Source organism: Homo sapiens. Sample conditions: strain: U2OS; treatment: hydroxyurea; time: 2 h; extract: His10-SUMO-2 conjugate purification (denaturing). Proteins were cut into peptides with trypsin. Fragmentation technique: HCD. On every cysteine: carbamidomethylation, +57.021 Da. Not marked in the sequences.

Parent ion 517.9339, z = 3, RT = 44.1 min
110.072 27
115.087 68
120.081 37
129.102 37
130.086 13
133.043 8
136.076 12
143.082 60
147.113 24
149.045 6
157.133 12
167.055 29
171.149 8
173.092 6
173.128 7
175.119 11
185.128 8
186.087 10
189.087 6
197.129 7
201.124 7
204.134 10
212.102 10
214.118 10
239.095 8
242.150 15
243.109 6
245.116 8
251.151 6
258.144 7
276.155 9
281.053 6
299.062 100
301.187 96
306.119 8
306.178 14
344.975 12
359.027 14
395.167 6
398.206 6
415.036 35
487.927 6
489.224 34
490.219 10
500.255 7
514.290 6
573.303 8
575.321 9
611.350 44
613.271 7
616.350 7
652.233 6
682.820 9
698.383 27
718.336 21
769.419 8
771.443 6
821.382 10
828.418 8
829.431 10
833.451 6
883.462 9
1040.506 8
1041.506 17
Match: (carb)-VVNANQNASPNVPGK (confidence 99%)
Chemical formula: C64H106N22O23
Precursor mass error: -0.2 ppm
Protein match: MAX gene-associated protein (MGA, Q8IWI9)
Residues: 599-613
Neutral mass: 1550.780 Da
Peak assignments:
m/z 301.187: y3
m/z 115.087: a1
m/z 143.082: b1
m/z 611.350: y6
m/z 129.102: y1-H2O
m/z 698.383: y7
m/z 147.113: y1
m/z 242.150: b2
m/z 306.178: y6^2
m/z 130.086: y1-NH3
m/z 204.134: y2
m/z 883.462: y9
m/z 769.419: y8
m/z 398.206: int. SPNV